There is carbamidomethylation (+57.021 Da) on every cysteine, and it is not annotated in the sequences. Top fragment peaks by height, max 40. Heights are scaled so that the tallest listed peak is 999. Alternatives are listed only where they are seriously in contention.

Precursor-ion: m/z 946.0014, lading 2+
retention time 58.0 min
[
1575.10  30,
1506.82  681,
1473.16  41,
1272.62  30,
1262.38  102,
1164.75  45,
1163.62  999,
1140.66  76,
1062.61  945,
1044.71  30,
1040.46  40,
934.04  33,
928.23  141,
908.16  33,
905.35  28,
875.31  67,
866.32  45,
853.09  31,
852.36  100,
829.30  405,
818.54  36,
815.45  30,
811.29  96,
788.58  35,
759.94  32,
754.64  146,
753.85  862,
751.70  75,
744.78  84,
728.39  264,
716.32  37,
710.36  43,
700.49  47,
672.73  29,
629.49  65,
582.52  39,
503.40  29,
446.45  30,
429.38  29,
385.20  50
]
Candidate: AAIQ[Deamidated]PFVTPLTTFGEAAR (almost certain, 98%)
Mass error: -0.2 ppm
Intensity explained: 82%
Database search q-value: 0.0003
Measured neutral mass: 1889.988 Da
Residues whose order the peaks leave open: A1-I3, P5-F6, P9-L10, T12-F13, G14-R18
Ion assignments: 1163.62 y11, 1062.61 y10, 753.85 y14 2+, 1506.82 y14, 829.30 b8, 728.39 b7, 852.36 y8, 811.29 b8-H2O, 744.78 y14-H2O 2+, 1140.66 b11, 629.49 b6, 385.20 b4, 700.49 a7, 1164.75 y11 isotope, 710.36 b7-H2O, 582.52 y11 2+, 818.54 y15 2+, 503.40 y5

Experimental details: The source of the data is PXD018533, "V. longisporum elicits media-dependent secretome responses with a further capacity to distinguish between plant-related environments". Species: Verticillium longisporum. Sample conditions: strain: Vl43; material: culture supernatant (exoproteome); medium: simulated xylem medium; time: 4 days in test medium after 4 days pre-culture. The protease used was trypsin. Run on LTQ Orbitrap Velos, fragmented with CID. Fragment masses are of low resolution, good to about 0.5 m/z.